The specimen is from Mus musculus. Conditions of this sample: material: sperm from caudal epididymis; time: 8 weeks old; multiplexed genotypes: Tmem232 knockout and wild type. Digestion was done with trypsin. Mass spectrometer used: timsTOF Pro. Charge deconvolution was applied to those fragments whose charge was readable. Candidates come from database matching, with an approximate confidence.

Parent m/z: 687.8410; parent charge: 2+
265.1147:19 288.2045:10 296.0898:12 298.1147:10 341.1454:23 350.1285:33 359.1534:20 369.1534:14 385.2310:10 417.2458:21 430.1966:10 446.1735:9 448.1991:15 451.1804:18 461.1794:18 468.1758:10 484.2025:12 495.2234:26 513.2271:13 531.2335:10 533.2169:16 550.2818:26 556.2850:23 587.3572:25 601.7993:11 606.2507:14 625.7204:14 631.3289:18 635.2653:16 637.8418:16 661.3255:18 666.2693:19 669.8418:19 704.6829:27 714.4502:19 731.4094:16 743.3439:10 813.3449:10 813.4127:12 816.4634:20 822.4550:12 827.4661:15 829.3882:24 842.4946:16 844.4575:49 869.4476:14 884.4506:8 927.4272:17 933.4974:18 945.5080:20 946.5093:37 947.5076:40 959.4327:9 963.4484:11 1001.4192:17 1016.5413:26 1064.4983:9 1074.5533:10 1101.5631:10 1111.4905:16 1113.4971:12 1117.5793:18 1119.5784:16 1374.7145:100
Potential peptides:
1. EQTATEQAVEIR (99%)
Formula: C56H95N17O23; Explained intensity: 23%; Bond coverage: 7 of 11; Protein match: Apolipoprotein B receptor (Apobr, Q8VBT6); Location: 532-543; Organism: Mus musculus; Measured neutral mass: 1373.667 Da; Residues whose order the peaks leave open: E1-Q2, E6-Q7, A8-V9, I11-R12
Fragment ions:
m/z 288.2045: y2
m/z 341.1454: b3-H2O
m/z 359.1534: b3
m/z 417.2458: y3
m/z 430.1966: b4
m/z 513.2271: b5-H2O
m/z 531.2335: b5
m/z 550.2818: y10-H2O^2
m/z 587.3572: y5
m/z 844.4575: y7
m/z 945.5080: y8
m/z 1016.5413: y9
m/z 1117.5793: y10